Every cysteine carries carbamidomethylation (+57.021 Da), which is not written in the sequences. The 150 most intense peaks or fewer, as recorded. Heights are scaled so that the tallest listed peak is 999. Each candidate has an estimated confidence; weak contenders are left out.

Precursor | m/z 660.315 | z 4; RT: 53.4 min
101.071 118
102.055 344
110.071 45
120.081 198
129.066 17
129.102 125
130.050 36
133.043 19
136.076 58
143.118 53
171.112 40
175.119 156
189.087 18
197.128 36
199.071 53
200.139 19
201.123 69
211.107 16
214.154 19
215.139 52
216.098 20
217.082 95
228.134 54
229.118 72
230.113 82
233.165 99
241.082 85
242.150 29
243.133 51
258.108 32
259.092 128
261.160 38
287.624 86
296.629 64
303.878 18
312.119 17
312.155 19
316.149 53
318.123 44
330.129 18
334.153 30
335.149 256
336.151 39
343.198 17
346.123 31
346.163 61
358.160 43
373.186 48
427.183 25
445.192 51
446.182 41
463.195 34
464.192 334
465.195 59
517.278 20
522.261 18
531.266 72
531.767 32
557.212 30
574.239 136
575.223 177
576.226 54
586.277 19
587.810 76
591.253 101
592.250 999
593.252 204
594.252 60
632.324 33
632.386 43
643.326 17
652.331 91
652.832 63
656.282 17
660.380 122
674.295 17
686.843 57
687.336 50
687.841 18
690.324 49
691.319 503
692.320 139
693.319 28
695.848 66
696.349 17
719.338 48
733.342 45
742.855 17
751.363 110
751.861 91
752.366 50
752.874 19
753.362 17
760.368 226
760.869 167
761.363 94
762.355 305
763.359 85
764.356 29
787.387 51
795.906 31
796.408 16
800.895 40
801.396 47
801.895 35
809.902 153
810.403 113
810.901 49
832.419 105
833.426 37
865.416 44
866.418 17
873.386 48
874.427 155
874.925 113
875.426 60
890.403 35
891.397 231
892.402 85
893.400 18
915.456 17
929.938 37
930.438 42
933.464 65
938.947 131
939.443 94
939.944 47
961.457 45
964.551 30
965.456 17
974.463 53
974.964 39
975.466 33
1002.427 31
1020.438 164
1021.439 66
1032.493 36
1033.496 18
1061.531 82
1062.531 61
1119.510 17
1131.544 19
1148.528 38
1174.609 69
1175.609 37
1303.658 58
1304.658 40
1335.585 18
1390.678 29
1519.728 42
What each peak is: 175.119: y1 | 335.149: y2 | 464.192: y3 | 592.250: y4 | 296.629: y4^2 | 691.319: y5 | 346.163: y5^2 | 762.355: y6 | 891.397: y7 | 1020.438: y8 | 1119.510: y9 | 1335.585: y11 | 129.102: b2^2 | 517.278: b4 | 719.338: b6 | 832.419: b7 | 933.464: b8 | 1061.531: b9 | 531.266: b9^2 | 1174.609: b10 | 587.810: b10^2 | 1303.658: b11 | 652.331: b11^2 | 1390.678: b12 | 695.848: b12^2 | 1519.728: b13 | 760.368: b13^2 | 809.902: b14^2 | 874.427: b15^2 | 938.947: b16^2 | 974.463: b17^2 | 318.123: y2-17 | 446.182: y3-18 | 574.239: y4-18 | 575.223: y4-17 | 287.624: y4-18^2 | 674.295: y5-17 | 873.386: y7-18 | 1002.427: y8-18 | 915.456: b8-18 | 522.261: b9-18^2 | 643.326: b11-18^2 | 686.843: b12-18^2 | 687.336: b12-17^2 | 751.363: b13-18^2 | 800.895: b14-18^2 | 801.396: b14-17^2 | 865.416: b15-18^2 | 929.938: b16-18^2 | 965.456: b17-18^2 | 143.118: AV-28 internal | 171.112: AV internal | 189.087: ES-28 internal | 197.128: LT-18 internal | 199.071: ES-18 internal | 200.139: VQ-28 internal | 201.123: DL-28 internal | 214.154: QL-28 internal | 215.139: LT internal | 217.082: ES internal | 228.134: VQ internal | 229.118: DL internal | 230.113: TQ internal | 241.082: EE-18 internal | 242.150: QL internal | 243.133: LQ[Deamidated] internal | 258.108: QE internal | 259.092: EE internal | 312.119: EEA-18 internal | 316.149: SDL internal | 330.129: EEA internal | 343.198: LTQ internal | 346.123: Q[Deamidated]SE internal | 358.160: EVE internal | 445.192: ESDL internal | 101.071: imm(Q) | 102.055: imm(E) | 133.043: imm(C(cam)) | 336.151: y2 isotope | 465.195: y3 isotope | 531.767: b9^2 isotope | 576.226: y4-17 isotope | 593.252: y4 isotope | 594.252: y4 2nd isotope | 652.832: b11^2 isotope | 687.841: b12-17^2 isotope | 692.320: y5 isotope | 693.319: y5 2nd isotope | 696.349: b12^2 isotope | 751.861: b13-18^2 isotope | 752.366: b13-18^2 2nd isotope | 752.874: b13-18^2 3rd isotope | 760.869: b13^2 isotope | 763.359: y6 isotope | 764.356: y6 2nd isotope | 801.895: b14-17^2 isotope | 810.403: b14^2 isotope | 810.901: b14^2 2nd isotope | 833.426: b7 isotope | 874.925: b15^2 isotope | 875.426: b15^2 2nd isotope | 892.402: y7 isotope | 893.400: y7 2nd isotope | 930.438: b16-18^2 isotope | 939.443: b16^2 isotope | 939.944: b16^2 2nd isotope | 974.964: b17^2 isotope | 975.466: b17^2 2nd isotope | 1021.439: y8 isotope | 1062.531: b9 isotope | 1175.609: b10 isotope | 1304.658: b11 isotope
Likeliest peptide: KKMESDLTQLQ[Deamidated]SEVEEAVQECR, 99%
PTMs: deamidation on Q11
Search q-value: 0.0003
Protein match: Myosin-6 (MYH6, P13533)
Residues: 1730-1751
Observed mass: 2637.231 Da
Stretches of unproven order: M3-E4, S5-D6

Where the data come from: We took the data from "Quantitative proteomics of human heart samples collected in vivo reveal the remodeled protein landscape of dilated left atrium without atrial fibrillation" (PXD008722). The analysed material came from Homo sapiens. Experimental condition: material: right atrium biopsy; clinical group: mitral valve regurgitation; fraction: 6. The protein sample was treated with trypsin for digestion. Measured on Q Exactive (HCD).